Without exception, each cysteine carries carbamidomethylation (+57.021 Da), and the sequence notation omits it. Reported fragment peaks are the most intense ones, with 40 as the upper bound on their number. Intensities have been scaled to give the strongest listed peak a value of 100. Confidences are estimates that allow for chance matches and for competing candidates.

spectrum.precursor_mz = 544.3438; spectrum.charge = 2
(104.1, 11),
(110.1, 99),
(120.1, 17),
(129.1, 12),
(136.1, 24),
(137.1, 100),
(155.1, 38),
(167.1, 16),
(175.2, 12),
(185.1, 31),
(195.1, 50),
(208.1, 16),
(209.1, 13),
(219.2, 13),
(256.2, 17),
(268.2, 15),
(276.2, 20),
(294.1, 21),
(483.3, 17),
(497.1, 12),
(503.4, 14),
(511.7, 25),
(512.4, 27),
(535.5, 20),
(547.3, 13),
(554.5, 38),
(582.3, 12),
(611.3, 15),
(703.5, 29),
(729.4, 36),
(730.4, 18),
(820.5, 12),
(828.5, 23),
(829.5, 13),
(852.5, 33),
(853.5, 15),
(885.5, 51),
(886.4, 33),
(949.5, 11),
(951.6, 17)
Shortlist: not identified
Neutral mass: 1086.673 Da

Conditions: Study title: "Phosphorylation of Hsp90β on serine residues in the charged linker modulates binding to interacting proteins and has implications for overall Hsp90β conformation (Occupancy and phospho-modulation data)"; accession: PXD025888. In terms of species, the sample is from Homo sapiens. MS used: Orbitrap Fusion. Fragment tolerance: 0.5 m/z.